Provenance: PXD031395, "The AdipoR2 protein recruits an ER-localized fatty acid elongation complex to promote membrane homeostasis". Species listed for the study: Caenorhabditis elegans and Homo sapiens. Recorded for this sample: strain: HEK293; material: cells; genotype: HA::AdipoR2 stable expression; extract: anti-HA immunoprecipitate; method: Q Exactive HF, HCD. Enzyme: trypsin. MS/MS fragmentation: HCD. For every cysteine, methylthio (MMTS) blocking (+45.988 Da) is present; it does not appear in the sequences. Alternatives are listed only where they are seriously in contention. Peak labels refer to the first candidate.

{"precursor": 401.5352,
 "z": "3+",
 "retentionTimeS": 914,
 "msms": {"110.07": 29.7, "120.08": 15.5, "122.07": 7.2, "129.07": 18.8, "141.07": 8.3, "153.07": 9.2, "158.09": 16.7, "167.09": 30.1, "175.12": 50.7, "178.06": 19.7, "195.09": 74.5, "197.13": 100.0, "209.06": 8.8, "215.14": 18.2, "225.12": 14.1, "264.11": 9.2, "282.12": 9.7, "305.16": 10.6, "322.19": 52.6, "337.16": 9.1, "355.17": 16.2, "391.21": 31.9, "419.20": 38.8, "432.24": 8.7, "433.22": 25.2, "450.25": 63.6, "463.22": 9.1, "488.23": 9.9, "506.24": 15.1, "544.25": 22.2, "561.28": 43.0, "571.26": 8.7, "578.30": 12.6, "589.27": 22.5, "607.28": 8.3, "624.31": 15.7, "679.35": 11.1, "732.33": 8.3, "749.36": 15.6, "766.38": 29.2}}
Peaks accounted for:
175.12 y1 +R
322.19 y2 +F
450.25 y3 +Q
578.30 y4 +Q
679.35 y5 +T
766.38 y6 +S
158.09 y1-17
305.16 y2-17
432.24 y3-18
433.22 y3-17
561.28 y4-17
749.36 y6-17
225.12 b2-18
419.20 b4-18
506.24 b5-18
607.28 b6-18
215.14 a2
167.09 internal GH-28
195.09 internal GH
264.11 internal GHS-18
282.12 internal GHS
110.07 imm H
120.08 imm F
Proposed peptides:
1) ELGHSTQQFR, probability 99%
PTMs: none
Elemental formula: C51H79N17O17
Monoisotopic mass: 1201.5840 Da
Error: -0.2 ppm
Intensity explained: 65%
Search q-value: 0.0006
Protein's organism: Homo sapiens
Order not shown by the fragments: E1-H4